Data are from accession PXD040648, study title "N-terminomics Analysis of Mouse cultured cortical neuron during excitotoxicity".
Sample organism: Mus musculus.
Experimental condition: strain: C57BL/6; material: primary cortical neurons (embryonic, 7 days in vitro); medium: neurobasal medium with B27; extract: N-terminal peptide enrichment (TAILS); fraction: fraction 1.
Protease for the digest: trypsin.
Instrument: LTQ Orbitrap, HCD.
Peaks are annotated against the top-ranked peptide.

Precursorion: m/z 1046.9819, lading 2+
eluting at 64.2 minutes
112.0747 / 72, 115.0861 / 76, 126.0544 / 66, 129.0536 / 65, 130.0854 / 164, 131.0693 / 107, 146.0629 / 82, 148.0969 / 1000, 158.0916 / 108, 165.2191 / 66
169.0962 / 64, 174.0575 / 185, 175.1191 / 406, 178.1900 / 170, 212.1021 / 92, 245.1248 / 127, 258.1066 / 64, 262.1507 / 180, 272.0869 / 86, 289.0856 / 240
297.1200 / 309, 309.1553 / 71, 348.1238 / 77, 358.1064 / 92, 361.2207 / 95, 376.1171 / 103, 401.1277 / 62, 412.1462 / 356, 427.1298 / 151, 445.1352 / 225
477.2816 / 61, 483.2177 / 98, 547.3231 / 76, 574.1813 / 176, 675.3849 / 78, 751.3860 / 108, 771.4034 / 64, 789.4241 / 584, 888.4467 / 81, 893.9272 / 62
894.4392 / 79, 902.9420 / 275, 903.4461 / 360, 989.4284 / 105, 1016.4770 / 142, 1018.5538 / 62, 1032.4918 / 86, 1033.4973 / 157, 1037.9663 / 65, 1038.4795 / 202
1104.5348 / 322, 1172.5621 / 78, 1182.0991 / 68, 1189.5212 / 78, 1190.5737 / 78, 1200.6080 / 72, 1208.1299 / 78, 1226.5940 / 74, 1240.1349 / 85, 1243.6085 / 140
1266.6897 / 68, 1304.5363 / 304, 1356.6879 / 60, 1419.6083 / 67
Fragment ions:
y7	789.4241
y1	175.1191
y16(2+) M+1	903.4461
y10	1104.5348
b11	1304.5363
y16(2+)	902.9420
b2	289.0856
b4-H2O	445.1352
prec-NH3(2+)	1038.4795
b1	174.0575
y2	262.1507
b5-H2O	574.1813
y9	1033.4973
y9-NH3	1016.4770
y11-NH3	1243.6085
y2-NH3	245.1248
y1-NH3	158.0916
y13(2+)	751.3860
b8	989.4284
b3	376.1171
y3	361.2207
b3-H2O	358.1064
a1	146.0629
y16-NH3(2+)	894.4392
y6	675.3849
b10	1189.5212
a3	348.1238
y5	547.3231
prec-H2O(2+)	1037.9663
y7-H2O	771.4034
internal EQ	258.1066
y16-H2O(2+)	893.9272
y12-NH3	1356.6879
Rank 1: [+42.0106]-MDSSEQLRAEDNQSVVSR, probability 0.99
Modified residues: acetylation on the N-terminus
Chemical formula: C82H137N27O35S
Precursor mass error: +0.1 ppm
Matched intensity: 57%
Bonds covered: 13 of 17
Protein: Islet cell autoantigen 1-like protein (Ica1l, Q3TY65)
Residues: 1-18
Taxon: Mus musculus
Neutral mass: 2091.949 Da
Residues the ladder does not order: S4-E5, Q6-R8, S14-V15